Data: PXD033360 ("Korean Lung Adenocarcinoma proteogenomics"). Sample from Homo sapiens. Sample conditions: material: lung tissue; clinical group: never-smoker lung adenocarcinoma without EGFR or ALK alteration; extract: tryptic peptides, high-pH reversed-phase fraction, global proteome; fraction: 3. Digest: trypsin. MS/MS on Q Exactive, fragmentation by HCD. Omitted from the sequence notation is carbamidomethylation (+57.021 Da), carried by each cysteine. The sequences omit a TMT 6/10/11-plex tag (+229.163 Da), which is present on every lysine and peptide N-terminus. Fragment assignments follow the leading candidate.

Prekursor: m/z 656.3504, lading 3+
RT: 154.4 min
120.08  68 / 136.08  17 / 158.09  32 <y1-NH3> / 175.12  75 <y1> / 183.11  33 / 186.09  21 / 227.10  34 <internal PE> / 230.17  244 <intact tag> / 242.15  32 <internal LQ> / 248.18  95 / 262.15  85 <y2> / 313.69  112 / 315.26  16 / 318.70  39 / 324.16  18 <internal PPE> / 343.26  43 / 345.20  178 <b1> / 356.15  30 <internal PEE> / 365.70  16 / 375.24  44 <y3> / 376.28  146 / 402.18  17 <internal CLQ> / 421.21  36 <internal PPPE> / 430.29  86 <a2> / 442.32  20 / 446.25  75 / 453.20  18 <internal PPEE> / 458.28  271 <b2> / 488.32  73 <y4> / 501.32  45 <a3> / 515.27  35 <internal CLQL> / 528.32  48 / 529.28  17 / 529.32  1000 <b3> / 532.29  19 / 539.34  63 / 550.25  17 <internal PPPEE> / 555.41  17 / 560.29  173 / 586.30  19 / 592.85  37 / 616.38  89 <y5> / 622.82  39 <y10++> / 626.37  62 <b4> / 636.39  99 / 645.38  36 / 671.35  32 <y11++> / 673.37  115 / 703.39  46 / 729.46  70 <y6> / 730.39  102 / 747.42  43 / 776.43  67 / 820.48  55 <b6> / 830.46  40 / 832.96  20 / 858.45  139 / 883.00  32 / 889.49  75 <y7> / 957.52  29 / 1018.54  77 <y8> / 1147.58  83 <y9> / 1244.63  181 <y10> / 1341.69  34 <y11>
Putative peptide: DIAPPPEECLQLLSR - 90%
Theoretical neutral mass: 1966.0397 Da; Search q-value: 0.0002; Taxon: Homo sapiens; Precursor neutral mass: 1966.029 Da; Order not shown by the fragments: none